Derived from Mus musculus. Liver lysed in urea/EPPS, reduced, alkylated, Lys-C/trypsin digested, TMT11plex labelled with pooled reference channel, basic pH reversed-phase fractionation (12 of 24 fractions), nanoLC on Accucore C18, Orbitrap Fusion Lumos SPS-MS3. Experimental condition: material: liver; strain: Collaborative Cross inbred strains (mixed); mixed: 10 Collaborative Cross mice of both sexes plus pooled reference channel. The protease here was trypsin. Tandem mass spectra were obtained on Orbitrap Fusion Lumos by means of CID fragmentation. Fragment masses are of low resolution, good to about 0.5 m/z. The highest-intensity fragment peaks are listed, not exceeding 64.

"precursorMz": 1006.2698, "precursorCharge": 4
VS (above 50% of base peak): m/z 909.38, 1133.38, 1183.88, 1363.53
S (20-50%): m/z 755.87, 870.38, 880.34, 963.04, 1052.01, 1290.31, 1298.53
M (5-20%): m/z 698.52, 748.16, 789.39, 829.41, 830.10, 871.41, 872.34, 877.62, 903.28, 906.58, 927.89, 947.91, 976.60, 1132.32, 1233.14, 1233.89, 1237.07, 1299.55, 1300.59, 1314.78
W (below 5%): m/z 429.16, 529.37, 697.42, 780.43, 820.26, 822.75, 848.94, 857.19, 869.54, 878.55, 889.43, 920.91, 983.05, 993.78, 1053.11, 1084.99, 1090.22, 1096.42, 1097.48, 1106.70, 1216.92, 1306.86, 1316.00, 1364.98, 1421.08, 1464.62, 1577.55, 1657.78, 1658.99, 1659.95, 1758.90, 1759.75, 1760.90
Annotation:
- y22+++, 755.87
- y30+++, 1052.01
- b14++, 880.34
- b6, 870.38
- b10, 1298.53
- b10 M+1, 1299.55
- y22++, 1132.32
- y28+++, 976.60
- b13++, 829.41
- y23+++, 789.39
- y16++, 877.62
- y13++, 748.16
- b13, 1657.78
- y11, 1306.86
- b14 M+1, 1759.75
- b14, 1758.90
- b19++, 1106.70
- y12++, 697.42
- y4, 529.37
Putative peptide: (tmt)-GIQNIDPESDPYVTPGSVLGGTTTSPIVDTDHQLLR
Chance of being right: 0.90
Competing matches: -
Modified residues: a TMT 6/10/11-plex tag on the N-terminus
Chemical formula: C172[13C]4H282N45[15N]O61
Theoretical neutral mass: 4021.0483 Da
Precursor error: +0.4 ppm
Share of listed intensity explained: 29%
From protein: Trinucleotide repeat-containing gene 6B protein (Tnrc6b, Q8BKI2)
Residues: 1465-1500
Organism: Mus musculus